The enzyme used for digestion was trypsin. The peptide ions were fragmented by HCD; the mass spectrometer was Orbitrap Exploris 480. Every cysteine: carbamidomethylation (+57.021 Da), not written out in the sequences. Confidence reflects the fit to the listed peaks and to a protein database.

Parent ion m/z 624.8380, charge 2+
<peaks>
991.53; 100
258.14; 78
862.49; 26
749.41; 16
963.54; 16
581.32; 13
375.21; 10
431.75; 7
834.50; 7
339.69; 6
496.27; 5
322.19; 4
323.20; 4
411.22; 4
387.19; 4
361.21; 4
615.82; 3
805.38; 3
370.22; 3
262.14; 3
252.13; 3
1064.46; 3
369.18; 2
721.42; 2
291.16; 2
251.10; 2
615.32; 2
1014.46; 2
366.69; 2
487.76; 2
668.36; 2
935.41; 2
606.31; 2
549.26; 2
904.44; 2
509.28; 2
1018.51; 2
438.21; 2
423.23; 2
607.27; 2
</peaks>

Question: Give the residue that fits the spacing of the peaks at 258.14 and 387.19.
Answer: The residue mass of glutamate (E) is 129.04, which matches the gap of 129.05.

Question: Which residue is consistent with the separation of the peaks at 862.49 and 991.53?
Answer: For a gap of 129.04, the match is glutamate (E), with residue mass 129.04.

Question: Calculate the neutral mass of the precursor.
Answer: It is 1247.661 Da, since (m/z − 1.00728) × 2 gives that value.

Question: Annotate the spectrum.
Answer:
ion	m/z
y3	258.14
b6++	339.69
b7-NH3++	366.69
y4-H2O	369.18
b3	370.22
b7++	375.21
y4	387.19
int PALE	411.22
b8-NH3++	423.23
b8++	431.75
b9-NH3++	487.76
b9++	496.27
b5	581.32
y7	668.36
a7	721.42
b7	749.41
a8	834.50
b8	862.49
a9	963.54
b9	991.53

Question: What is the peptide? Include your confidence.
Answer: VRNPNPALEPAA
Estimated confidence: near certain, 99%

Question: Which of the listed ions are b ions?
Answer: b3, b5, b6, b7, b8 and b9.